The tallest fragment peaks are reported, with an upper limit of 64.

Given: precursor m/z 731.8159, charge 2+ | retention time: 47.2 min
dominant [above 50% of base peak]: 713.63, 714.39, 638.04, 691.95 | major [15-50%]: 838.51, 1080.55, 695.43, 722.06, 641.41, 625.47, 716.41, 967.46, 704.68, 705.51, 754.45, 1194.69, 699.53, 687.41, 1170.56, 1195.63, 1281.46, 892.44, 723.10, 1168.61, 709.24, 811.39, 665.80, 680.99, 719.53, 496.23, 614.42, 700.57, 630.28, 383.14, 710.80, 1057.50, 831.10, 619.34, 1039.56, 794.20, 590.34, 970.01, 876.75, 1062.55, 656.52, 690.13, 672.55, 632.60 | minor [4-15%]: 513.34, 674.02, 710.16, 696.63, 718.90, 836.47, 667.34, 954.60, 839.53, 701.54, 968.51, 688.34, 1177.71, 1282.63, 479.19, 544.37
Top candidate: YIESSEEEINSY [about even] or YIESSEEELNSY [about even]
Mass alone cannot separate the I and L versions.
Measured neutral mass: 1461.617 Da
Ions assigned for the leading candidate: y(3) 383.14, y(4) 496.23, y(5) 625.47, y(6) 754.45, y(9) 1057.50, b(6) 709.24, b(7) 838.51, b(8) 967.46, b(9) 1080.55, b(10) 1194.69, y(9)-H2O 1039.56, b(9)-H2O 1062.55, b(7) isotope 839.53, b(8) isotope 968.51, b(10) isotope 1195.63

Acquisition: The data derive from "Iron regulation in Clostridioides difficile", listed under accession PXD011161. Sample source (organism): Clostridioides difficile 050-P50-2011. Sample details: material: cells (cytoplasmic proteome); genotype: wild type; treatment: high iron; dose: 15 µM iron; time: exponential growth phase; medium: Clostridium difficile minimal medium (CDMM). Protein cleavage by trypsin. Tandem mass spectra were obtained on LTQ Orbitrap Elite by means of CID fragmentation. Fragment tolerance: 0.5 m/z.